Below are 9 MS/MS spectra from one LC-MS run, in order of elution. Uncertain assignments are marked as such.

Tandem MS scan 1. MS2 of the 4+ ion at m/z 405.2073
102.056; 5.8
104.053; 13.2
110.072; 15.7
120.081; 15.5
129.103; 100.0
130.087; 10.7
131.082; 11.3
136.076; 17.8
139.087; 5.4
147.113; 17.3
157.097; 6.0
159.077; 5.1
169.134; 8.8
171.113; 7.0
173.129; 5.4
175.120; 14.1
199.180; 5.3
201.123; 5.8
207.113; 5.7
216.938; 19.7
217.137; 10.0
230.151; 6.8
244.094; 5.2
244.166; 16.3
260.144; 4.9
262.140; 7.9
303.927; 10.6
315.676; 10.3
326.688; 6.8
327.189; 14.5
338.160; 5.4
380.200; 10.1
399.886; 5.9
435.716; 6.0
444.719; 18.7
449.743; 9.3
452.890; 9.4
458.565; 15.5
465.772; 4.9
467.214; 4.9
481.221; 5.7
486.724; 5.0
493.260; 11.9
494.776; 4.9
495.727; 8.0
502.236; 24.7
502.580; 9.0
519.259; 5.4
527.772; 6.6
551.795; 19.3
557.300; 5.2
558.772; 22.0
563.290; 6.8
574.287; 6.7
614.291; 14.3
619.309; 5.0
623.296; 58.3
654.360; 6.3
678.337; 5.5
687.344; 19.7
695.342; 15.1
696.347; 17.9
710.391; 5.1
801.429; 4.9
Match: IMKELDEEGNQRR
Match confidence: 99%
Theoretical neutral mass: 1616.7941 Da
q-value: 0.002
Protein's organism: Mus musculus
Ions assigned: y1 +R 175.120, y5^2 315.676, y6^2 +E 380.200, y7^2 +E 444.719, y8^2 +D 502.236, y9^2 +L 558.772, y10^2 +E 623.296, y11^2 +K 687.344, y11^3 458.565, y7-H2O^2 435.716, y10-H2O^2 614.291, y11-H2O^2 678.337, a2 217.137, imm(E) 102.056, imm(M) 104.053

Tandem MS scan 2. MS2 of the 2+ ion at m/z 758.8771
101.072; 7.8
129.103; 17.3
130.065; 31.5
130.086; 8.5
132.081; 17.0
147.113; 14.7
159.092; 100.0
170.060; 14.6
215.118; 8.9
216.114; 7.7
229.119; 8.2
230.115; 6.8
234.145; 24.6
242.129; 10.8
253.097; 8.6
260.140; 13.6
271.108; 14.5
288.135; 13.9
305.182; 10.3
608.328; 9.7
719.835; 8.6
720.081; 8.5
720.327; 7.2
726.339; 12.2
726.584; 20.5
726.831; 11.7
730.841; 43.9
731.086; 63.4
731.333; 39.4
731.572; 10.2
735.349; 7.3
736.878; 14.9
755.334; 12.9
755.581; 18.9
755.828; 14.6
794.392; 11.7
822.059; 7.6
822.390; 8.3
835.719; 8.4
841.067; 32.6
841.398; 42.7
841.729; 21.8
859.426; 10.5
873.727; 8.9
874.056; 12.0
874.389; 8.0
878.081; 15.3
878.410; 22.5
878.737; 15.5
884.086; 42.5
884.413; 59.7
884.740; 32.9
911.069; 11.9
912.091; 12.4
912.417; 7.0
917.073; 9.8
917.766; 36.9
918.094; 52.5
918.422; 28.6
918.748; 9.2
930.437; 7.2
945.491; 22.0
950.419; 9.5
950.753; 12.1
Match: VETQNPSLSSPETK
Match confidence: 60%
Ions assigned: y1 +K 147.113, y9 945.491, b2 +VE 229.119, y1-H2O 129.103, y1-NH3 130.086, imm(Q) 101.072

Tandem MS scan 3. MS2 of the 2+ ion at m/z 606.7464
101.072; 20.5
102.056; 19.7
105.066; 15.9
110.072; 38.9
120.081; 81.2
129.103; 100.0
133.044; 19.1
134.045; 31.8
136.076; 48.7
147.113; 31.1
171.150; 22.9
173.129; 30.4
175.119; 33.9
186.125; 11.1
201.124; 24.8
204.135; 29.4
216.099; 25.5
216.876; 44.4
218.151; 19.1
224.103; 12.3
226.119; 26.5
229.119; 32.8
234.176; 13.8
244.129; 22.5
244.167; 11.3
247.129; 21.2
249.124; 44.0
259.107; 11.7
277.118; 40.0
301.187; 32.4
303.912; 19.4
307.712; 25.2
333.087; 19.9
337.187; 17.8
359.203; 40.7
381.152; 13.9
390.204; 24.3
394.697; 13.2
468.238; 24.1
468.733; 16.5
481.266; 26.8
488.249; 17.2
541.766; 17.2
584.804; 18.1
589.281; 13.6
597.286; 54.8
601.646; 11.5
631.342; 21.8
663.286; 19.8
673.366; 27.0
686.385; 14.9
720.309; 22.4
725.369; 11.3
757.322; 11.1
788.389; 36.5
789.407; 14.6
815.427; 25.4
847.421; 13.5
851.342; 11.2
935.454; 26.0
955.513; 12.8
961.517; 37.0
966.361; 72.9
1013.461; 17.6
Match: DKFNEC[Carbamidomethyl]GDLD
Match confidence: 90%
Theoretical neutral mass: 1211.4765 Da
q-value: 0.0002
Protein's organism: Mus musculus
Ions assigned: y1 +D 134.045, y2 +L 247.129, b2 +DK 244.129, b7 851.342, b8 +D 966.361, y2-H2O 229.119, b2-H2O 226.119, imm(E) 102.056, imm(F) 120.081, imm(C(cam)) 133.044

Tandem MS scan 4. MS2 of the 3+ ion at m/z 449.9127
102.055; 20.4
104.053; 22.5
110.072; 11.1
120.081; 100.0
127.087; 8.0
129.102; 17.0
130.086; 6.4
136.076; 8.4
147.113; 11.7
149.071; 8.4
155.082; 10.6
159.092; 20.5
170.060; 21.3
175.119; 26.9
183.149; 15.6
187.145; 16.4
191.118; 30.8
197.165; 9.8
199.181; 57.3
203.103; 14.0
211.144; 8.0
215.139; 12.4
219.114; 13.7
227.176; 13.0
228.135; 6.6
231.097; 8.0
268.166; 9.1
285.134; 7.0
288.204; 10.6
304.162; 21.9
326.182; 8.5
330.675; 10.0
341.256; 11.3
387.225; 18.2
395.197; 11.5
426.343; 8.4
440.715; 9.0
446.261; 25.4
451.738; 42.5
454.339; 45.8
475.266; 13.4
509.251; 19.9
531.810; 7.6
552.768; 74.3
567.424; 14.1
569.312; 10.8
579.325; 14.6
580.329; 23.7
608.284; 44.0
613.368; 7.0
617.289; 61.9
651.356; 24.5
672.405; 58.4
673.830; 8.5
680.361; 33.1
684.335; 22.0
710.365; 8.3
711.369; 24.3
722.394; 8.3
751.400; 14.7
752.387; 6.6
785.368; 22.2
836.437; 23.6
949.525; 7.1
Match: MGPLINAPHLER
Match confidence: 99%
Theoretical neutral mass: 1346.7129 Da
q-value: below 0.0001
Protein's organism: Mus musculus
Ions assigned: y1 +R 175.119, y2 +E 304.162, y5 +PHL 651.356, y5^2 326.182, y6 +A 722.394, y7 +N 836.437, y8 +I 949.525, y8^2 475.266, y9^2 +L 531.810, y10^2 +P 580.329, y10^3 387.225, imm(E) 102.055, imm(M) 104.053, imm(H) 110.072

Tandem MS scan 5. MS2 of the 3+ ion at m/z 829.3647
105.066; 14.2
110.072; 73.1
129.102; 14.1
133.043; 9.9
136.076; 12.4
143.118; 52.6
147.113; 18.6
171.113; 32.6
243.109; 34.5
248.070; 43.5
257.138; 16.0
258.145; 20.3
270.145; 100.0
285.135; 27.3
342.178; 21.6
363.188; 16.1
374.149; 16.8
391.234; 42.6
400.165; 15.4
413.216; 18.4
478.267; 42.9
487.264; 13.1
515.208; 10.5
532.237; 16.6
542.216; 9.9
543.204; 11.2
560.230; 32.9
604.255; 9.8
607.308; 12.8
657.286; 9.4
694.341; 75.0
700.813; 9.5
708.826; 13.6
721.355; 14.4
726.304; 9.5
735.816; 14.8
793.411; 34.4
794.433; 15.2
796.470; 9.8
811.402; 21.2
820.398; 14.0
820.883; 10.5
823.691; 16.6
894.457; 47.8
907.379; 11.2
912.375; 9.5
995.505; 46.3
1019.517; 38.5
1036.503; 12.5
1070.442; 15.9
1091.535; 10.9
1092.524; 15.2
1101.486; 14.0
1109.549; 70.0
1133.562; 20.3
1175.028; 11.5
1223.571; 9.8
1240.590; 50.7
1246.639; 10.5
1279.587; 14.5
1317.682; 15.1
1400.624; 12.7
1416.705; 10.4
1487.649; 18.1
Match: HFDC[Carbamidomethyl]AYLYHNESEVGMGISEK
Match confidence: 99%
Theoretical neutral mass: 2485.0678 Da
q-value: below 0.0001
Protein's organism: Mus musculus
Ions assigned: y1 +K 147.113, y3 +SE 363.188, y7 721.355, y10 +SEV 1036.503, y12 +NE 1279.587, y13^2 +H 708.826, y19^2 1101.486, b2 +HF 285.135, b3 +D 400.165, b7 907.379, b8 +Y 1070.442, b9^2 +H 604.255, y1-H2O 129.102, y2-H2O 258.145, a2 257.138, precursor-NH3^3 823.691, imm(H) 110.072, imm(C(cam)) 133.043, imm(Y) 136.076
Likely co-fragmented peptide: GISC[Carbamidomethyl]MNTTVSESPFK (2+, m/z 829.38): b2 171.113, y3 391.234, y4 478.267, y5 607.308, y6 694.341, y7 793.411, y8 894.457, y9 995.505, y10 1109.549, y11 1240.590, y12 1400.624, y13 1487.649

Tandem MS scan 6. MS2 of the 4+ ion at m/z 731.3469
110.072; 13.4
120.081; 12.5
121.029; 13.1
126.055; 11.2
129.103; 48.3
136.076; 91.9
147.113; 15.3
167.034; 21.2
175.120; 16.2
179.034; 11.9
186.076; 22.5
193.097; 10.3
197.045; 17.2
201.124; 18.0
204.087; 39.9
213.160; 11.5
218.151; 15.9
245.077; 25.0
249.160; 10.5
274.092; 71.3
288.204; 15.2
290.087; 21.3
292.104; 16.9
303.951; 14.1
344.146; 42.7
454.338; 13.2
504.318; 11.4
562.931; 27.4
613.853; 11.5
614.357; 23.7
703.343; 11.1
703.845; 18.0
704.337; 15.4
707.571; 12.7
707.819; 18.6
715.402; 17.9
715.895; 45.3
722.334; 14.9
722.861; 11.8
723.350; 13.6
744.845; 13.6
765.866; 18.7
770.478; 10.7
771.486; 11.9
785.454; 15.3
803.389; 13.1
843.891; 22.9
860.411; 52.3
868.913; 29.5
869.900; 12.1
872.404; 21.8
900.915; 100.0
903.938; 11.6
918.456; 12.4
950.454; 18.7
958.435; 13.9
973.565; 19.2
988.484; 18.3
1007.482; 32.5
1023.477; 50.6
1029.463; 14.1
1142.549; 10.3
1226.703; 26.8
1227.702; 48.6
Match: KIC[Carbamidomethyl]C[Carbamidomethyl]IGAGYVGGPTC[Carbamidomethyl]SVIAHM[Oxidation]C[Carbamidomethyl]PEIR
Match confidence: 90%
Theoretical neutral mass: 2921.3479 Da
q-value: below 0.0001
Protein's organism: Mus musculus
Ions assigned: y1 +R 175.120, y2 +I 288.204, y7 958.435, y8 +A 1029.463, y9 +I 1142.549, y12^2 +C[Carbamidomethyl]SV 744.845, y14^2 +PT 843.891, y14^3 562.931, y15^2 +G 872.404, y16^2 +G 900.915, y17^2 +V 950.454, b7 803.389, b8 +G 860.411, b9 +Y 1023.477, y16-CH4SO^2 868.913, y17-CH4SO^2 918.456, b3-NH3^2 193.097, imm(H) 110.072, imm(Y) 136.076

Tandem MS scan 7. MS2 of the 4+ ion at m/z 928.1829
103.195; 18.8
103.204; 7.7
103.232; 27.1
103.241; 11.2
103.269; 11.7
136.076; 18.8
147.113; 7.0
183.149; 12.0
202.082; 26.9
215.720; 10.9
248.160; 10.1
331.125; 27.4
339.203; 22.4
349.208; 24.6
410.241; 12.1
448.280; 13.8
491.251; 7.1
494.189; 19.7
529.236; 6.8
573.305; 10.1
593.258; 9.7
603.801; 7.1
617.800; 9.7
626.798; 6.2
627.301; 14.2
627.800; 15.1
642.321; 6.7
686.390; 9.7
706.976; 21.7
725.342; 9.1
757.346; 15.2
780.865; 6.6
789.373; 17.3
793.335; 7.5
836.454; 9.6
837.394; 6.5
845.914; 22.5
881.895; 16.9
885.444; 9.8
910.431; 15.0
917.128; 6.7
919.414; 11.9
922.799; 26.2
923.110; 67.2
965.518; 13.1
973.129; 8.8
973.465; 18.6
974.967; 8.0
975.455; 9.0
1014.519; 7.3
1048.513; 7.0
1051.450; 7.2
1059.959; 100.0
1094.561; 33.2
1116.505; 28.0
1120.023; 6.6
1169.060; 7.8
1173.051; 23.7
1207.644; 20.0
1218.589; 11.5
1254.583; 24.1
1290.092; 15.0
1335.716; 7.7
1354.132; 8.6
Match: NSEYVAEPIQAYIIPSGDAHQSEYIAPC[Carbamidomethyl]DC[Carbamidomethyl]RR
Match confidence: 90%
Theoretical neutral mass: 3708.6937 Da
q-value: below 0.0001
Protein's organism: Mus musculus
Ions assigned: y3 +C[Carbamidomethyl]RR 491.251, y14^2 881.895, y18^2 1059.959, y18^3 706.976, y19^2 +I 1116.505, y20^2 +I 1173.051, y21^2 +Y 1254.583, y22^2 +A 1290.092, y23^2 +Q 1354.132, y25^3 +PI 973.129, b2 +NS 202.082, b3 +E 331.125, b4 +Y 494.189, b5 +V 593.258, b7 +AE 793.335, y18-NH3^2 1051.450, int. PIQ 339.203, int. PIQA 410.241, int. PIQAY 573.305, int. PIQAYI 686.390, imm(Y) 136.076, y25^3 isotope 973.465
Likely co-fragmented peptide: NREELDKYWSQQIEESTTVVTTK (3+, m/z 928.79): y1 147.113, y2 248.160, y3 349.208, y4 448.280, b4 529.236, b5 642.321, b6 757.346, b7 885.444, y9 965.518, b8 1048.513, y10 1094.561, y11 1207.644

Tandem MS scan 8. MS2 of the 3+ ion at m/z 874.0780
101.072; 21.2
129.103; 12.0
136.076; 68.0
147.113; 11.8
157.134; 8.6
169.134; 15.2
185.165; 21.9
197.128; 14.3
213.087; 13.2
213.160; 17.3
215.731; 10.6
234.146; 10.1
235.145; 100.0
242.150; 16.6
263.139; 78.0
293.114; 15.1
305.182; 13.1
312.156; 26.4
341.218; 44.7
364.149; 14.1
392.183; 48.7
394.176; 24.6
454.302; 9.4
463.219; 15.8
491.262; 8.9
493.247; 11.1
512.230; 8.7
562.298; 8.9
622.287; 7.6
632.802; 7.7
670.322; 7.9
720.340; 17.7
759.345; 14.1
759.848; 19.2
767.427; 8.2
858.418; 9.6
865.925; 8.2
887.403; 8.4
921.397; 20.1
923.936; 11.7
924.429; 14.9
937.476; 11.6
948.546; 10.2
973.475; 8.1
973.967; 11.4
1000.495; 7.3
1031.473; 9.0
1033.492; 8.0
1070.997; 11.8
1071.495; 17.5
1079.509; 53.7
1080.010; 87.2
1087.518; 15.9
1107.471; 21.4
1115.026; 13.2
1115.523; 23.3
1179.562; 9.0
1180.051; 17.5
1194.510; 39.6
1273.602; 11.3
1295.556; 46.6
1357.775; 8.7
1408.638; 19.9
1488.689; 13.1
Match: VYEAPDVMNLSQWSLQHEVSC[Carbamidomethyl]K
Match confidence: 99%
Theoretical neutral mass: 2619.2098 Da
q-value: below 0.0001
Protein's organism: Mus musculus
Ions assigned: y1 +K 147.113, y3 +SC[Carbamidomethyl] 394.176, y4 +V 493.247, y5 +E 622.287, y6 +H 759.345, y7 +Q 887.403, y8 +L 1000.495, y9 +S 1087.518, y10 +W 1273.602, y12 +SQ 1488.689, y14^2 +NL 858.418, y15^2 +M 923.936, y16^2 +V 973.475, y18^2 +PD 1079.509, y19^2 +A 1115.026, y20^2 +E 1179.562, b2 +VY 263.139, b3 +E 392.183, b4 +A 463.219, y1-H2O 129.103, y18-NH3^2 1070.997, b10-NH3 1115.523, a2 235.145, int. PD 213.087, int. LQ 242.150, int. YE 293.114, int. PDV 312.156, int. YEA 364.149, int. PDVMNL 670.322, imm(Q) 101.072, imm(Y) 136.076, y18-NH3^2 isotope 1071.495, y18^2 isotope 1080.010
Likely co-fragmented peptide: VLQLTSWDEDAWASK (2+, m/z 874.93): b2 213.160, y2 234.146, y3 305.182, b3 341.218, b4 454.302, y4 491.262, y5 562.298, y8 921.397, y9 1107.471, y10 1194.510, y11 1295.556, y12 1408.638

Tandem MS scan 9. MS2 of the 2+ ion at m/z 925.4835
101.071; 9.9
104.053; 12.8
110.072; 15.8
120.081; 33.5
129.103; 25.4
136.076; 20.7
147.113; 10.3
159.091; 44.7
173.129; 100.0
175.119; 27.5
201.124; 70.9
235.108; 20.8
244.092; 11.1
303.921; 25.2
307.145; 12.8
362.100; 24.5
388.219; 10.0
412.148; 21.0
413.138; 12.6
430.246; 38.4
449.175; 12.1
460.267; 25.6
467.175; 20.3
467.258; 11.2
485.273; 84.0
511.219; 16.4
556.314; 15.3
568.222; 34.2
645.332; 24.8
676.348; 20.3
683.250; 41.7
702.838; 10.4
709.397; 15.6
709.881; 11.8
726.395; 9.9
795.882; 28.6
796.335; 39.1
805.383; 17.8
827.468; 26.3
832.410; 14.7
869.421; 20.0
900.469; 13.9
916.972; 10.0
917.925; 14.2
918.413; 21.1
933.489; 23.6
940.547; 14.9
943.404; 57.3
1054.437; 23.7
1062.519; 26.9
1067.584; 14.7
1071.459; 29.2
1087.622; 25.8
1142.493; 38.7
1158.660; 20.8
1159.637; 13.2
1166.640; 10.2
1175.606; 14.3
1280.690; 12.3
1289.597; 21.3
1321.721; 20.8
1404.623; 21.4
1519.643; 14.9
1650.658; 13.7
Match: ENNAVYAFLGLTAPPGSK as its M+1 isotope
Match confidence: 90%
Theoretical neutral mass: 1847.9418 Da
Ions assigned: y1 +K 147.113, y4 +PGS 388.219, y5 +P 485.273, y6 +A 556.314, y9 +GLT 827.468, y10 +L 940.547, y11 +F 1087.622, y12 +A 1158.660, y13 +Y 1321.721, b2 +EN 244.092, y1-H2O 129.103, y5-H2O 467.258, b4-NH3 412.148, b5-NH3 511.219, imm(F) 120.081, imm(Y) 136.076
Likely co-fragmented peptide: TVMDDFAQFLDTC[Carbamidomethyl]C[Carbamidomethyl]K (2+, m/z 925.89): b2 201.124, y2 307.145, y3 467.175, y4 568.222, y5 683.250, y6 796.335, y7 943.404, y8 1071.459, y9 1142.493, y13 1650.658

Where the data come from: The sample analysed here came from Mus musculus. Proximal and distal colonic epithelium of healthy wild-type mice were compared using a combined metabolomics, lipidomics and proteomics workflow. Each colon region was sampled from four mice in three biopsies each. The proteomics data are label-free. The sample: genotype: wild type; health: healthy. Digestion enzyme: trypsin. The instrument was Q Exactive HF-X, and the fragmentation method was HCD.